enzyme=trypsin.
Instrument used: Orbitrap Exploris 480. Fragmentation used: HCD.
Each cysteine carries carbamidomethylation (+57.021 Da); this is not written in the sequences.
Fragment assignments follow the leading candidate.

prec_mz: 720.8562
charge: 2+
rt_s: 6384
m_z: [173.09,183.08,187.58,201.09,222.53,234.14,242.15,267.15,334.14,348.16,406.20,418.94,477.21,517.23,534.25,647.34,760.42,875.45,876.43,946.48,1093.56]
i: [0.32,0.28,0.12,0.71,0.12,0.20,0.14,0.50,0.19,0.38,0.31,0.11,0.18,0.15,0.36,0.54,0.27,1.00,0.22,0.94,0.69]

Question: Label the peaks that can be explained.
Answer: a(2) 173.09, b(2)-H2O 183.08, b(2) 201.09, y(2) 234.14, internal LQ 242.15, internal FAD 334.14, b(3) 348.16, y(4) 406.20, b(4)-H2O 477.21, y(5)-NH3 517.23, y(5) 534.25, y(6) 647.34, y(7) 760.42, y(8) 875.45, y(9) 946.48, y(10) 1093.56

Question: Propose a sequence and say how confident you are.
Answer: EAFFADILQGDSK
P(correct): 99%